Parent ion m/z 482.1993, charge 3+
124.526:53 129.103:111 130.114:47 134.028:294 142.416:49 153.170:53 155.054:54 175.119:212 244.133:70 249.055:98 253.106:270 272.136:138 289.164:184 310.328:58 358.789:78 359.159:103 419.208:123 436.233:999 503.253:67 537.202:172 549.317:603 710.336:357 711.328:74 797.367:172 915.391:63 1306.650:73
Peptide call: DKDC(cm)QSC(cm)LFNR
Posterior probability: 0.99
PTMs: carboxymethylation on C4 and carboxymethylation on C7
Theoretical neutral mass: 1443.5759 Da
Error: +0.1 ppm
Explained intensity: 67%
Precursor neutral mass: 1443.576 Da
Stretches of unproven order: D1-K2, C4-Q5
Ion assignments: 175.119 y1; 244.133 b2; 249.055 int(SC(cm)); 272.136 y2-NH3; 289.164 y2; 359.159 b3; 419.208 y3-NH3; 436.233 y3; 549.317 y4; 710.336 y5; 797.367 y6

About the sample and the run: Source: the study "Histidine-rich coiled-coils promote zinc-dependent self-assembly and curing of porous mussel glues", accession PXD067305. Source species: Mytilus edulis. Digestion protease: trypsin. The instrument was Orbitrap Fusion.